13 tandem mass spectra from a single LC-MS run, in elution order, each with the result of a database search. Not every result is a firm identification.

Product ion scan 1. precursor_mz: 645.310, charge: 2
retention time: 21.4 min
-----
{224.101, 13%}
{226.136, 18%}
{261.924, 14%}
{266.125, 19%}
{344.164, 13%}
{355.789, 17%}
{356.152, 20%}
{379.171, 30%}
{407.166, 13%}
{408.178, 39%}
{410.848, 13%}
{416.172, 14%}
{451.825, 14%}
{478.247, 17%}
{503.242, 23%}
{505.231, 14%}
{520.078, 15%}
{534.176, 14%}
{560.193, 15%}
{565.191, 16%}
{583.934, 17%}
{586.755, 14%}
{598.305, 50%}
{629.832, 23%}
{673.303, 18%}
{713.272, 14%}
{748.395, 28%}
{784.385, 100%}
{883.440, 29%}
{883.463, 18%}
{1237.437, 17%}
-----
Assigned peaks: 598.31 y5 | 784.39 y6 +W | 883.46 y7 +V | 407.17 b4 | 379.17 a4
Candidate peptides: {"PGDHVWHTANR": "80%"}
Precursor neutral mass: 1288.605 Da

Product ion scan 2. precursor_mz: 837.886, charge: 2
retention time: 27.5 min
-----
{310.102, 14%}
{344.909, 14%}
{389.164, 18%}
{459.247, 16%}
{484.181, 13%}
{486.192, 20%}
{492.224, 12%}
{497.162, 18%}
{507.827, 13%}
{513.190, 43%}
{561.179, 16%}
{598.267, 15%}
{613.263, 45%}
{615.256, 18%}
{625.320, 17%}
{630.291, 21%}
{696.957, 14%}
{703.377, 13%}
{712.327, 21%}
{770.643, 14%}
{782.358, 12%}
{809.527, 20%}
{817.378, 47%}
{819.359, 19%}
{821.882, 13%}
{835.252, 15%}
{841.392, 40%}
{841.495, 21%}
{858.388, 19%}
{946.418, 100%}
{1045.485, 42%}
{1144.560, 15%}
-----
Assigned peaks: 459.25 y3 +HFR | 817.38 y6 +PM(+15.99)N | 946.42 y7 +E | 1045.49 y8 +V | 1144.56 y9 +V | 630.29 b6 | 858.39 b8 +VE | 613.26 b6-NH3 | 712.33 b7-NH3
Candidate peptides: {"QSNSNVVEPM(+15.99)NHFR": "90%"}
Chemical formula: C69H107N23O24S
Bond coverage: 5 of 13
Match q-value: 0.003
Precursor neutral mass: 1673.757 Da

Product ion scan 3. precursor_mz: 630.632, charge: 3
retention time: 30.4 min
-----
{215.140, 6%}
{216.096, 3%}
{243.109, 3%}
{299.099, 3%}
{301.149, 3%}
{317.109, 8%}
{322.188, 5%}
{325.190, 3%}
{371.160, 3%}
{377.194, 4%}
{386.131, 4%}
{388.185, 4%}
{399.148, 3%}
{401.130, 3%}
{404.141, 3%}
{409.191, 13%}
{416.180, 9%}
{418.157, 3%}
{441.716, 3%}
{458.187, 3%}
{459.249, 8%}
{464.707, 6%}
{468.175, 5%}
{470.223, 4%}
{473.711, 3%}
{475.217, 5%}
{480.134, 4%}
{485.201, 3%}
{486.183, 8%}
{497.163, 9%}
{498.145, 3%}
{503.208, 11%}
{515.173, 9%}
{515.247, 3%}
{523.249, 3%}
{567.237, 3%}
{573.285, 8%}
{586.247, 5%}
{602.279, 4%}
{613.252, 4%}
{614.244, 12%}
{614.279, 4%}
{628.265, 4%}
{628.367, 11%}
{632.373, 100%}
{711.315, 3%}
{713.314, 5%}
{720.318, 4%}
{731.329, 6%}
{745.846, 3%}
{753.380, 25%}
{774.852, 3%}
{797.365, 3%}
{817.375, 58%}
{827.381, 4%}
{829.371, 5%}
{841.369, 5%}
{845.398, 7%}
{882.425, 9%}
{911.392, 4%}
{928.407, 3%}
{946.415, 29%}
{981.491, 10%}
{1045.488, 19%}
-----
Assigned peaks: 322.19 y2 +FR | 459.25 y3 +H | 573.29 y4 +N | 720.32 y5 +M(+15.99) | 817.38 y6 +P | 409.19 y6 2+ | 946.42 y7 +E | 473.71 y7 2+ | 1045.49 y8 +V | 523.25 y8 2+ | 215.14 b2 +TL | 845.40 b8 | 753.38 y6-CH4SO | 377.19 y6-CH4SO 2+ | 882.43 y7-CH4SO | 928.41 y7-H2O | 441.72 y7-CH4SO 2+ | 464.71 y7-H2O 2+ | 981.49 y8-CH4SO | 829.37 y14-H2O 2+ | 325.19 b3-H2O | 614.28 b6-H2O | 827.38 b8-H2O | 299.10 N(+0.98)SN-H2O internal | 301.15 SNV internal | 317.11 N(+0.98)SN internal | 404.14 SN(+0.98)SN internal | 416.18 N(+0.98)SNV internal | 418.16 QSN(+0.98)S internal
Candidate peptides: {"TLQSN(+0.98)SNVVEPM(+15.99)NHFR": "50%", "TLQSNSN(+0.98)VVEPM(+15.99)NHFR": "35%", "TLQ(+0.98)SNSNVVEPM(+15.99)NHFR": "10%"}
Precursor neutral mass: 1888.874 Da

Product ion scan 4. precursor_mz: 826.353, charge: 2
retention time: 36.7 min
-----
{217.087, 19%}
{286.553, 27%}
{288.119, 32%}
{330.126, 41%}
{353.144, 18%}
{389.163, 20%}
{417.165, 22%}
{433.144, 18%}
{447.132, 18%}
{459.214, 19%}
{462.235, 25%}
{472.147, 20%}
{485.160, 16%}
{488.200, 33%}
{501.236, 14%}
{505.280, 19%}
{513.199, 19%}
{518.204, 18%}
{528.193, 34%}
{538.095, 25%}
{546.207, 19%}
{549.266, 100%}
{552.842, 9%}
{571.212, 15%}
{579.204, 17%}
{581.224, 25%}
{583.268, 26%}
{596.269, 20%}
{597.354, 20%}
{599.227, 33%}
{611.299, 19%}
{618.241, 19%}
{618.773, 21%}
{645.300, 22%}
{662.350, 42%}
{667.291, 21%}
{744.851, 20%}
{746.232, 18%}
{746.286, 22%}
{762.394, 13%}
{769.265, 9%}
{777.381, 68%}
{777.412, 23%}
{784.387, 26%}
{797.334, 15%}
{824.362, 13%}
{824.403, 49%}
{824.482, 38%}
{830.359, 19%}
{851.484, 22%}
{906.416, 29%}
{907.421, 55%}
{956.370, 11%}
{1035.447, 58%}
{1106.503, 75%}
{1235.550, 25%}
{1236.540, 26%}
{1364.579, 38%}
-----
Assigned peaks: 462.24 y3 +WEK | 549.27 y4 +S | 662.35 y5 +L | 777.38 y6 +N(+0.98) | 906.42 y7 +E | 1035.45 y8 +E | 1106.50 y9 +A | 1235.55 y10 +E | 1364.58 y11 +E | 288.12 b3 +SEA | 417.17 b4 +E | 546.21 b5 +E | 746.29 b7 +AE | 528.19 b5-H2O | 599.23 b6-H2O
Candidate peptides: {"SEAEEAEEN(+0.98)LSWEK": "99%"}
Chemical formula: C69H102N16O31
Bond coverage: 9 of 13
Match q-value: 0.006
Precursor neutral mass: 1650.691 Da

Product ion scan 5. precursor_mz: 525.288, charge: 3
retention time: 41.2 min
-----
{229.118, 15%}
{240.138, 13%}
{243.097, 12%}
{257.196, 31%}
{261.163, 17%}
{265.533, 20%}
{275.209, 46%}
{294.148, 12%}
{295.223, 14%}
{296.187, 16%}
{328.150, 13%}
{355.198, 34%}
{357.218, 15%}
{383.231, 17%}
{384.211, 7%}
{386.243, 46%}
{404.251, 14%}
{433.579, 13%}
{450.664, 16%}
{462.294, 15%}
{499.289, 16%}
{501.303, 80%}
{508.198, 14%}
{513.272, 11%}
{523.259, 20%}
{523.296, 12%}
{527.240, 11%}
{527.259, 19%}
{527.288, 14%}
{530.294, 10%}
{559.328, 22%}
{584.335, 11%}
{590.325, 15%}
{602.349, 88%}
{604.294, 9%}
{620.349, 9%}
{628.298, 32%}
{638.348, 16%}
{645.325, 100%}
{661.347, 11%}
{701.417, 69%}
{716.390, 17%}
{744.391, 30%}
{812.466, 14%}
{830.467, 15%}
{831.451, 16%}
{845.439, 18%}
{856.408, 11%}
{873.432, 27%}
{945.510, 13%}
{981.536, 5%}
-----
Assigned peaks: 275.21 y2 +KK | 404.25 y3 +E | 501.30 y4 +P | 602.35 y5 +T | 701.42 y6 +V | 830.47 y7 +E | 383.23 b3 +(+26.02)-KID | 530.29 b4 +F | 645.33 b5 +D | 744.39 b6 +V | 873.43 b7 +E | 257.20 y2-H2O | 386.24 y3-H2O | 584.34 y5-H2O | 513.27 b4-NH3 | 628.30 b5-NH3 | 856.41 b7-NH3 | 845.44 a7 | 229.12 ID internal | 328.15 TPE internal | 355.20 PEK internal
Candidate peptides: {"(+26.02)-KIDFDVEVTPEKK": "90%"}
Bond coverage: 9 of 12
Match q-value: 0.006
Precursor neutral mass: 1572.842 Da

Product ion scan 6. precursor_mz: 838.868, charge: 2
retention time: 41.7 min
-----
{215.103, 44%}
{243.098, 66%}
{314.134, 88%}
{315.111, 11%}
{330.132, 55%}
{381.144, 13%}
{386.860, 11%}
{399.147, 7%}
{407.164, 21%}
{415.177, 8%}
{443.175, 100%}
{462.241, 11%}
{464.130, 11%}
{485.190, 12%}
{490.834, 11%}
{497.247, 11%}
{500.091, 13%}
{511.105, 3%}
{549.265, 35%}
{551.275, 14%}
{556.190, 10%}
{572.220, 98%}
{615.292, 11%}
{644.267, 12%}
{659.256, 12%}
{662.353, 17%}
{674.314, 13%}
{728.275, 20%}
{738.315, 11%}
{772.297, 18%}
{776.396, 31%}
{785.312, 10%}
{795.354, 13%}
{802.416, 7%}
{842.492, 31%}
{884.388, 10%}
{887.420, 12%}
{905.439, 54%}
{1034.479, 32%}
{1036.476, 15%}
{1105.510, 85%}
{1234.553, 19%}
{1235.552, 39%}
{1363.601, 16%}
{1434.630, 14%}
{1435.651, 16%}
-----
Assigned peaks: 462.24 y3 +WEK | 549.27 y4 +S | 662.35 y5 +L | 776.40 y6 +N | 905.44 y7 +E | 1034.48 y8 +E | 1105.51 y9 +A | 1234.55 y10 +E | 1363.60 y11 +E | 1434.63 y12 +A | 243.10 b2 +(+26.02)-SE | 314.13 b3 +A | 443.18 b4 +E | 572.22 b5 +E | 772.30 b7 +AE | 887.42 y7-H2O | 215.10 a2 | 330.13 EAE internal
Candidate peptides: {"(+26.02)-SEAEEAEENLSWEK": "90%"}
Bond coverage: 10 of 13
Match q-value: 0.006
Precursor neutral mass: 1675.721 Da

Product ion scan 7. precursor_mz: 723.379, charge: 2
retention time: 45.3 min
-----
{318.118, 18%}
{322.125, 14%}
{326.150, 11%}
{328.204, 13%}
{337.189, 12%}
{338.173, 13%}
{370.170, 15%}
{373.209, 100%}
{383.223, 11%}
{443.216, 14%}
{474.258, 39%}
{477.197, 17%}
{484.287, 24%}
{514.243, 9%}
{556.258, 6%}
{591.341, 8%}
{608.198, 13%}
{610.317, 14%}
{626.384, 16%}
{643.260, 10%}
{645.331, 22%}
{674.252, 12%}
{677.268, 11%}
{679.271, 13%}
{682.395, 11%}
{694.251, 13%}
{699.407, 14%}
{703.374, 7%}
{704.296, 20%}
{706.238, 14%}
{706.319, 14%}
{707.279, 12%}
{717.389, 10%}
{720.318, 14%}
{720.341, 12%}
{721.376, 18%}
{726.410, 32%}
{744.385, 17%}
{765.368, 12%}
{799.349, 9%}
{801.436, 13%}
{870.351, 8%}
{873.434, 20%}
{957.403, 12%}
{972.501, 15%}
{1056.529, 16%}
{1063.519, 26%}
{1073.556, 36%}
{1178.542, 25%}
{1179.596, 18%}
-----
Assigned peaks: 373.21 y3 +PEK | 474.26 y4 +T | 801.44 y7 +VEV | 1063.52 y9 +FD | 1178.54 y10 +D | 383.22 b3 +(+26.02)-KID | 645.33 b5 +FD | 744.39 b6 +V | 873.43 b7 +E | 972.50 b8 +V | 1073.56 b9 +T | 1056.53 b9-NH3 | 443.22 DVEV internal | 477.20 DFDV internal
Candidate peptides: {"(+26.02)-KIDFDVEVTPEK": "60%"}
Precursor neutral mass: 1444.743 Da

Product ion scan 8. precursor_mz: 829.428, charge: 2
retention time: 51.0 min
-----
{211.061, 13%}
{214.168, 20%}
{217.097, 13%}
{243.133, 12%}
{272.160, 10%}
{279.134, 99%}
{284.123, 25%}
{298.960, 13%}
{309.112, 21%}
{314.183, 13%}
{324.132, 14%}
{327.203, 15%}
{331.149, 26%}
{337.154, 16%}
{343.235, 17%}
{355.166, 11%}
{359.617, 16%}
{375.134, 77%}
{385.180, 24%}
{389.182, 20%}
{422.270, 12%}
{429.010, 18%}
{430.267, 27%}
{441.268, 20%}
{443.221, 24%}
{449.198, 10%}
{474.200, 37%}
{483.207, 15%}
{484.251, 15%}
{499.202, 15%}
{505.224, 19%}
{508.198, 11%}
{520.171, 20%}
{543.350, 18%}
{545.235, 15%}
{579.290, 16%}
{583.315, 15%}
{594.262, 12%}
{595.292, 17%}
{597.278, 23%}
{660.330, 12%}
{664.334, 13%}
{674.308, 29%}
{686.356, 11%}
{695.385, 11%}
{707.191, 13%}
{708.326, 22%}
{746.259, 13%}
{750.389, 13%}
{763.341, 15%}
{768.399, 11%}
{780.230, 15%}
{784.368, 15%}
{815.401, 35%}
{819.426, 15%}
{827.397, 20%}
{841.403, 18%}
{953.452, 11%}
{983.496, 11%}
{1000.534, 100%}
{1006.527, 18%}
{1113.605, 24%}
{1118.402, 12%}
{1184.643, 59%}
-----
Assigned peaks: 343.24 y3 +PVK | 430.27 y4 +S | 543.35 y5 +I | 1000.53 y9 | 1113.61 y10 +I | 1184.64 y11 +A | 375.13 b3 +DVC(+57.02) | 474.20 b4 +V | 545.24 b5 +A | 983.50 y9-NH3
Candidate peptides: {"DVC(+57.02)VAINN(+0.98)EVISPVK": "55%", "DVC(+57.02)VAIN(+0.98)NEVISPVK": "40%"}
Precursor neutral mass: 1656.841 Da

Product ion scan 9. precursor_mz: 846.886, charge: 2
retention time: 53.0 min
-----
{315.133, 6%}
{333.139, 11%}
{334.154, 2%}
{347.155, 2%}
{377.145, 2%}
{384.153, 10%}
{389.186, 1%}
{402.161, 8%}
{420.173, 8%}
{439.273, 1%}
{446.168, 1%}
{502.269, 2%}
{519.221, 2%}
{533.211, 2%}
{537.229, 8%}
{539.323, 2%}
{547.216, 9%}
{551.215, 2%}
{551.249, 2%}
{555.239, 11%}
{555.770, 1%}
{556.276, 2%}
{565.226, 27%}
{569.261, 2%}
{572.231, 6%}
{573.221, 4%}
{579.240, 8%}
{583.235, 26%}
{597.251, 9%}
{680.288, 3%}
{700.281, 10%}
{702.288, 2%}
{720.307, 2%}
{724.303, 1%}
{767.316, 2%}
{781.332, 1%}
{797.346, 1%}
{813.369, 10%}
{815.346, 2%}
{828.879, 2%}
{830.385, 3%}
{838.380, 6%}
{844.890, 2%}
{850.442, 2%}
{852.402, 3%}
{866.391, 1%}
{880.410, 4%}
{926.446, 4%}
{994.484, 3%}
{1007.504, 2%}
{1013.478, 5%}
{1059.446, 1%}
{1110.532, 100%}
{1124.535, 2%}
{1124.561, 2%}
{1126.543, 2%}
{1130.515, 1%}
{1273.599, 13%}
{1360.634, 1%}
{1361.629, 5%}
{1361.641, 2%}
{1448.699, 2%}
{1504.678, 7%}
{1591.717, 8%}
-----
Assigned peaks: -
Candidate peptides: no confident match
Precursor neutral mass: 1691.757 Da

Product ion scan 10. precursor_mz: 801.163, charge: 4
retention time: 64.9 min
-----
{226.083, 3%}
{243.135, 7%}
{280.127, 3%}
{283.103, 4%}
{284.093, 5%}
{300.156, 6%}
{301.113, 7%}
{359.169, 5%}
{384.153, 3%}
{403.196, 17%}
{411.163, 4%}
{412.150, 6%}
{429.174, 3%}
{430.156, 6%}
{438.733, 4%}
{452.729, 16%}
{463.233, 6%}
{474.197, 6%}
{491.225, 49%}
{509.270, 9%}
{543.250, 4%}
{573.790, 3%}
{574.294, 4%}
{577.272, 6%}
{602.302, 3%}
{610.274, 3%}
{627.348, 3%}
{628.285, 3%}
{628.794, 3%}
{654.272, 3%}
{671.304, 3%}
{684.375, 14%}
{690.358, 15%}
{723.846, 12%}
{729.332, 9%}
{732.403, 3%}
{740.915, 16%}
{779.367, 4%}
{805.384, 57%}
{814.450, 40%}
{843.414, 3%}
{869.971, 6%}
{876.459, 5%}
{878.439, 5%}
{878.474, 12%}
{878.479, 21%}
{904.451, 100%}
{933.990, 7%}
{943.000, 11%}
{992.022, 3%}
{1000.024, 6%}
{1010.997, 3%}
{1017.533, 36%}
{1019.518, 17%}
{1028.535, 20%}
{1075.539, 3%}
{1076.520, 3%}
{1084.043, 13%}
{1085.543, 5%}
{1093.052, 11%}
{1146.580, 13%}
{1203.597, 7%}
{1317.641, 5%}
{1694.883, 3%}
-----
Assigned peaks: -
Candidate peptides: not identified
Precursor neutral mass: 3200.623 Da

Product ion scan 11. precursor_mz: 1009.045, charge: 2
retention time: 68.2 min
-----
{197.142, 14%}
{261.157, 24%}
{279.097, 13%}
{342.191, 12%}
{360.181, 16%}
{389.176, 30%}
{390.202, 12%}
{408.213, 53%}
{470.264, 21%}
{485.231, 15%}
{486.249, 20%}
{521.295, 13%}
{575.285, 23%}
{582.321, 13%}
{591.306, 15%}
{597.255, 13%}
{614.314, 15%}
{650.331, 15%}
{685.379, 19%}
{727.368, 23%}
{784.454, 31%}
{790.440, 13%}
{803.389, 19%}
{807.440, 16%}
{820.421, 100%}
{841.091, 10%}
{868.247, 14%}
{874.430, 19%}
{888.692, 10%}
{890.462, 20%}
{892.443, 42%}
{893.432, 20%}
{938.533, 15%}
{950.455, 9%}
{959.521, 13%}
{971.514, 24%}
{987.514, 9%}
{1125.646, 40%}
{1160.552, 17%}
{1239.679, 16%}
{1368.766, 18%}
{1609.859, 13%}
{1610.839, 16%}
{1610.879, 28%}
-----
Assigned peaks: 408.21 y3 +EFL | 521.30 y4 +I | 650.33 y5 +E | 892.44 y7 +NQ | 959.52 y16 2+ | 470.26 b4 | 685.38 b6 +SK | 784.45 b7 +V | 1125.65 b10 +DLL | 1239.68 b11 +N | 1609.86 b14 +QEI | 261.16 y2-H2O | 390.20 y3-H2O | 874.43 y7-H2O | 987.51 y8-H2O | 485.23 LNQE internal
Candidate peptides: {"VELQSKVDLLNQEIEFL": "99%"}
Chemical formula: C91H149N21O30
Bond coverage: 9 of 16
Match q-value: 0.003
Protein: Keratin, type II cytoskeletal 2 epidermal (KRT2, P35908)
Precursor neutral mass: 2016.075 Da

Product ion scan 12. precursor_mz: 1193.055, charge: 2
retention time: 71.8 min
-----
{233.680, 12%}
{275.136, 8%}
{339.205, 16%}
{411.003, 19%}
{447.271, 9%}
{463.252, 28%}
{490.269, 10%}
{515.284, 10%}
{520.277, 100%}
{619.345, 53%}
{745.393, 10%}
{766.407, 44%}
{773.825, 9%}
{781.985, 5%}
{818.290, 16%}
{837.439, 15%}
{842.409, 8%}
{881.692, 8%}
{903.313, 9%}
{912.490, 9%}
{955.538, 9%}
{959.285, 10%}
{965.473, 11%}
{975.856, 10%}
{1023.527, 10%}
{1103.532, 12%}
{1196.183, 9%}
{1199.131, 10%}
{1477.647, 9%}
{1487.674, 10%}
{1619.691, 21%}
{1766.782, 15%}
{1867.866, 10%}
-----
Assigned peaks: 463.25 y4 | 520.28 y5 +G | 619.35 y6 +V | 766.41 y7 +F | 837.44 y8 +A | 818.29 b7 | 1477.65 b13 | 1619.69 b15 +AA | 1766.78 b16 +F
Candidate peptides: {"DDYSHAEPATYINAAFVGPLAY": "90%"}
Chemical formula: C110H153N25O35
Bond coverage: 7 of 21
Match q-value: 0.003
Precursor neutral mass: 2384.095 Da

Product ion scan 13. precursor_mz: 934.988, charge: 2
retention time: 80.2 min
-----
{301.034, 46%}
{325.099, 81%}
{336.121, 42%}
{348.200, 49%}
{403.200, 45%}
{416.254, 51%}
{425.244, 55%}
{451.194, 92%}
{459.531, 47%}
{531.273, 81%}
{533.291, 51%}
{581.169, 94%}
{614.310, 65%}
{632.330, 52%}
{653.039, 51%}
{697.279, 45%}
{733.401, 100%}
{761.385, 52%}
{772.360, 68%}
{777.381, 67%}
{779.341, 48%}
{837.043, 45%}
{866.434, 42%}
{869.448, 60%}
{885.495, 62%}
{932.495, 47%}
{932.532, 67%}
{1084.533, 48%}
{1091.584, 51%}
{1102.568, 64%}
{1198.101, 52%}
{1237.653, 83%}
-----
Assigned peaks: 932.53 y9 | 1237.65 y12 +FSA | 416.25 b3 +(+26.02)-LLY | 531.27 b4 +D | 632.33 b5 +T | 866.43 b7 +FS | 1084.53 b9 +AF | 614.31 b5-H2O | 761.39 b6-H2O
Candidate peptides: {"(+26.02)-LLYDTFSAFGVIASNPK": "40%"}
Precursor neutral mass: 1867.961 Da

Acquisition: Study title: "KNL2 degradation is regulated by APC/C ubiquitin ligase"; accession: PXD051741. The sample was sourced from Arabidopsis thaliana. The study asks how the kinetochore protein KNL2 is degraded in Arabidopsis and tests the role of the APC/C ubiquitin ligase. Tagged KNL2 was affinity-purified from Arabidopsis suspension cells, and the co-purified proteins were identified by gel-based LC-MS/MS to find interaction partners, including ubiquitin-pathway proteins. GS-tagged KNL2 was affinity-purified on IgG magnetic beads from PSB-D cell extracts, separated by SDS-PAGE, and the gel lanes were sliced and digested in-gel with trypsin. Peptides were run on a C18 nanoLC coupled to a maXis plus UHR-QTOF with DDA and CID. Conditions of this sample: extract: IgG bead affinity purification, in-gel tryptic digest. Protease used: trypsin. Spectra from maXis.